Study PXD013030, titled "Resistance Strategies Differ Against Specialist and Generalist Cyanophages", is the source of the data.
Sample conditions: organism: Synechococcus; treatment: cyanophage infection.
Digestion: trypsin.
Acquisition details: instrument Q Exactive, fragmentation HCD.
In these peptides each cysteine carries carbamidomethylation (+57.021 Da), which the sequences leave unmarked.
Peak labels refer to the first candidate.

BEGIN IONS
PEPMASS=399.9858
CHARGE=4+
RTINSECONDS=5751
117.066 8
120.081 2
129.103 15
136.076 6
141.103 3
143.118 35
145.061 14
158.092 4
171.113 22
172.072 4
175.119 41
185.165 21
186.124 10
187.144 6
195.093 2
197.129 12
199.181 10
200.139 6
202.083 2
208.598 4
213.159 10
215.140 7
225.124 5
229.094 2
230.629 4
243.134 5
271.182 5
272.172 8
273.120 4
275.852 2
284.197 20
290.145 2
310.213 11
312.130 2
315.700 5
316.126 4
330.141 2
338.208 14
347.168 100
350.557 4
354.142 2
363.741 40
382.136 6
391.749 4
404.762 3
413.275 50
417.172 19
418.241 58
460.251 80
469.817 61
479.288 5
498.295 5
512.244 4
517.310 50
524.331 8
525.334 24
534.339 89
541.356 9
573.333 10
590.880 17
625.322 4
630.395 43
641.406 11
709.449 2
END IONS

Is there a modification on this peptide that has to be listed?
No, none to report.

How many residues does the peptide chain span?
Length: 15 residues.

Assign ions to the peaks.
m/z 175.12: y1
m/z 541.36: y4
m/z 271.18: y4^2+
m/z 363.74: y6^2+
m/z 413.28: y7^2+
m/z 275.85: y7^3+
m/z 469.82: y8^2+
m/z 534.34: y9^2+
m/z 590.88: y10^2+
m/z 641.41: y11^2+
m/z 145.06: b2
m/z 202.08: b3
m/z 316.13: b4
m/z 417.17: b5
m/z 158.09: y1-NH3
m/z 524.33: y4-NH3
m/z 709.45: y6-NH3
m/z 404.76: y7-NH3^2+
m/z 525.33: y9-H2O^2+
m/z 512.24: b6-H2O
m/z 117.07: a2
m/z 229.09: int GGN
m/z 273.12: int GNT
m/z 330.14: int GGNT

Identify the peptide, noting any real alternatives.
SGGNTLELVGKPIRR - 99%

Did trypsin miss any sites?
Yes; the enzyme missed 1, after R14.

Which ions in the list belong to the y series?
y1, y4, y6, y7, y8, y9, y10 and y11.